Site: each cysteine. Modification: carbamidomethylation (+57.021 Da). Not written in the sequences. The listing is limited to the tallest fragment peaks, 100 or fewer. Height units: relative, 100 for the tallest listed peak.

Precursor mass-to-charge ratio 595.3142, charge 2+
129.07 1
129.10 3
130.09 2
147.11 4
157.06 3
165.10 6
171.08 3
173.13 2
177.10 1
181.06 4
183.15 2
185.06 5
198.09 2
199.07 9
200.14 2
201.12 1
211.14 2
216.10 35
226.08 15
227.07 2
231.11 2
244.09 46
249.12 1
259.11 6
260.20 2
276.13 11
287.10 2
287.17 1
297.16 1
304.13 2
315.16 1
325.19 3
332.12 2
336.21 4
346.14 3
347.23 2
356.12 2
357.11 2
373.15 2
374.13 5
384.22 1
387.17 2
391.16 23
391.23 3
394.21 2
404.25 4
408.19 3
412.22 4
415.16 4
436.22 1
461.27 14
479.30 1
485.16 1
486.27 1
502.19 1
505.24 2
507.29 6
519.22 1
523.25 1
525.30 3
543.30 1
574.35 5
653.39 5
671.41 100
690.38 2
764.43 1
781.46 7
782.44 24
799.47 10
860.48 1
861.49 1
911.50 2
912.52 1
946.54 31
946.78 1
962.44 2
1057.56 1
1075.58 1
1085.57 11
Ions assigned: y1 at 147.11, y2 at 260.20, y3 at 347.23, y4 at 404.25, y5 at 461.27, y6 at 574.35, y7 at 671.41, y7 2+ at 336.21, y8 at 799.47, y9 at 946.54, y10 at 1075.58, b2 at 244.09, b3 at 391.16, b4 at 519.22, y1-H2O at 129.10, y1-NH3 at 130.09, y7-H2O at 653.39, y8-H2O at 781.46, y8-NH3 at 782.44, y8-H2O 2+ at 391.23, y10-H2O at 1057.56, b2-H2O at 226.08, b2-NH3 at 227.07, b3-H2O at 373.15, b3-NH3 at 374.13, b4-NH3 at 502.19, a2 at 216.10, int SI-CO at 173.13, int PL-CO at 183.15, int SI at 201.12, int PL at 211.14, int FQ at 276.13, int LGGS at 315.16, int PLGG at 325.19, int PLGGS at 412.22, int PLGGSI at 525.30
Leading candidate: NEFQPLGGSIK (confidence 0.99)
Monoisotopic mass: 1188.6139 Da
Precursor mass error: -0.0 ppm
Matched intensity: 77%
Bond coverage: 10 of 10
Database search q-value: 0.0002
Source protein: Actin-interacting protein 1 (RvY_04633-1, A0A1D1UVL5)
Stretches of unproven order: none

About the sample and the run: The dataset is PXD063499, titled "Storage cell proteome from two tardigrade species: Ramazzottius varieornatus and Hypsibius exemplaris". Organisms in this study: Ramazzottius varieornatus and Hypsibius exemplaris. Sample details: material: storage cells; treatment: starved 48 h. Protease for the digest: trypsin. Peptides were fragmented with HCD and the spectra were recorded on Orbitrap Exploris 480.